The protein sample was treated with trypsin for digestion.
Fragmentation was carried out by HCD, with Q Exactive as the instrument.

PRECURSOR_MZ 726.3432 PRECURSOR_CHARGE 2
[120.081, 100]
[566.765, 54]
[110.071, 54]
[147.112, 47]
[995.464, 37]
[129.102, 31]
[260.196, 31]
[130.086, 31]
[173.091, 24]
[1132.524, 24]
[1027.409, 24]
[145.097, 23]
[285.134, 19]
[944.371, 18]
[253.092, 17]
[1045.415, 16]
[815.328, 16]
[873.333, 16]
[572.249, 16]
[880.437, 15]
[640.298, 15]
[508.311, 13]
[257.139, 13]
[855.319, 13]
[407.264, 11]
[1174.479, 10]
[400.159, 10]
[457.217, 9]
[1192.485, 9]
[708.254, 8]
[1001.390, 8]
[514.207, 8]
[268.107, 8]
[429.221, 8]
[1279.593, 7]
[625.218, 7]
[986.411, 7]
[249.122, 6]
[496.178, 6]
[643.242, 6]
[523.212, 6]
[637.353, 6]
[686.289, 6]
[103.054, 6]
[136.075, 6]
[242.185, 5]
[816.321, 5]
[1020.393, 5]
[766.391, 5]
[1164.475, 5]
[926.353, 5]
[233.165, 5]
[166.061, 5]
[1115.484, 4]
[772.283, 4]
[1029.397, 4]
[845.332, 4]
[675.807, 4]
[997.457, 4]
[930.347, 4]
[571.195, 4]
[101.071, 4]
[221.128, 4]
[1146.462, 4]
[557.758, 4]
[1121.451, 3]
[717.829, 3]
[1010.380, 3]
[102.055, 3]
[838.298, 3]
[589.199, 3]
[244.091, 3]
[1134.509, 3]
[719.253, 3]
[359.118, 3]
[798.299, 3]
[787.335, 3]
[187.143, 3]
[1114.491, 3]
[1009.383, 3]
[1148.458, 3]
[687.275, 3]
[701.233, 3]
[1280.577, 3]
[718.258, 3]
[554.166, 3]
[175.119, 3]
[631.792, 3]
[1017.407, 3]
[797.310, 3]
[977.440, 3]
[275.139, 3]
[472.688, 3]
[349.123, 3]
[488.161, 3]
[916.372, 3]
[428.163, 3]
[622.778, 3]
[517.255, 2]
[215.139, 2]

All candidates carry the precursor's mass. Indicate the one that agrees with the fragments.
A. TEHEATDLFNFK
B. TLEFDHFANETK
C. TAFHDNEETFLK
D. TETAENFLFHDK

C: TAFHDNEETFLK.

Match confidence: very strong
What each peak is:
102.055  immonium E
110.071  immonium H
120.081  immonium F
129.102  y_1-H2O
130.086  y_1-NH3
145.097  a_2
147.112  y_1
173.091  b_2
221.128  int. TF-CO
242.185  y_2-H2O
244.091  int. NE
249.122  int. TF
253.092  int. HD
257.139  int. FH-CO
260.196  y_2
285.134  int. FH
359.118  int. DNE
400.159  int. FHD
407.264  y_3
429.221  a_4
457.217  b_4
472.688  b_8++
488.161  int. DNEE
496.178  int. HDNE
508.311  y_4
514.207  b_9-H2O++
523.212  b_9++
557.758  y_9-H2O++
566.765  y_9++
572.249  b_5
637.353  y_5
640.298  y_10++
686.289  b_6
717.829  p-NH3++
766.391  y_6
787.335  a_7
798.299  b_7-NH3
815.328  b_7
880.437  y_7
916.372  a_8
926.353  b_8-H2O
944.371  b_8
995.464  y_8
1027.409  b_9-H2O
1045.415  b_9
1132.524  y_9
1174.479  b_10-H2O
1192.485  b_10
1279.593  y_10